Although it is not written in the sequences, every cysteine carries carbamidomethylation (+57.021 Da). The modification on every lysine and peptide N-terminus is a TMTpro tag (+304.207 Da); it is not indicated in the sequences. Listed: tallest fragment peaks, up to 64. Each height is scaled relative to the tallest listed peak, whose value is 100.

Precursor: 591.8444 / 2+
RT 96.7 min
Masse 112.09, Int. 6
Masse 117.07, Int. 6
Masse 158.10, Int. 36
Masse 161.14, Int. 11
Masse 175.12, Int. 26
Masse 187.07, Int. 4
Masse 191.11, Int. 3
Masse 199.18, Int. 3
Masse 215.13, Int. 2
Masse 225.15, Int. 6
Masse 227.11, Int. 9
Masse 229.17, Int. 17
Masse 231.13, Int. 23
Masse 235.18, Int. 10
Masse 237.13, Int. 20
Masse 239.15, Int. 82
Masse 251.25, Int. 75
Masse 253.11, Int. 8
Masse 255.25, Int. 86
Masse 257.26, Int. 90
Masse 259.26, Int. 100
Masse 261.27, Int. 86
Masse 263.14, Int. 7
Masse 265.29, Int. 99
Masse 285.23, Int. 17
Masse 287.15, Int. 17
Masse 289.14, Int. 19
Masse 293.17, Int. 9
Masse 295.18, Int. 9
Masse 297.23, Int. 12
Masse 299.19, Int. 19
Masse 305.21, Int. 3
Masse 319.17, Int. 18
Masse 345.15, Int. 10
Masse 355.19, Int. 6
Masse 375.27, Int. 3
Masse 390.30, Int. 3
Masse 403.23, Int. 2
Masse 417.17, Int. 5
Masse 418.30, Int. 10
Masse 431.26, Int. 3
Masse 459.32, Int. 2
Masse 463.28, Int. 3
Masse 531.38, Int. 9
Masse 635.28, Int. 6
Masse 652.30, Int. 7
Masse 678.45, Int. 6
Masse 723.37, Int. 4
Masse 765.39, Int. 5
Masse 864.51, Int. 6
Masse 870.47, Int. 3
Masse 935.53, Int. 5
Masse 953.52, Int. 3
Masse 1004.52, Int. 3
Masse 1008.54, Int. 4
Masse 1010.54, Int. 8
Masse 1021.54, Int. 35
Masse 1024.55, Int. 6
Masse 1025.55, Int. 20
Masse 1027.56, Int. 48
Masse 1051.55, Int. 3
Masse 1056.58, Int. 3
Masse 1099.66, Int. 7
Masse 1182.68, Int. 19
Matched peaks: 175.12 y1 +R | 319.17 y3 +GS | 652.30 y6 +FAD | 765.39 y7 +I | 418.30 b1 +L | 531.38 b2 +I | 678.45 b3 +F | 864.51 b5 +AD | 417.17 y4-NH3 | 635.28 y6-NH3 | 390.30 a1 | 1182.68 prec | 305.21 intact tag
Candidate: LIFADGSR
Assignment confidence: fairly high
Next best: -
PTMs: only the fixed ones
Chemical formula: C47[13C]7H88N12[15N]2O15
Monoisotopic mass: 1181.6729 Da
Precursor mass error: +1.1 ppm
Bonds covered: 5 of 7
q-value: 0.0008
Residues whose order the peaks leave open: A4-D5, G6-S7

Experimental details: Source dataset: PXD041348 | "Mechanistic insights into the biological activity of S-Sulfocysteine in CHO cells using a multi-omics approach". This sample is of Cricetulus griseus origin. Sample details: run type: fraction series; strain: CHO-K1 GS; material: cells; extract: tryptic peptides, high pH reversed-phase fraction; fraction: fraction 3. Protease: trypsin. For these measurements the instrument was timsTOF Pro.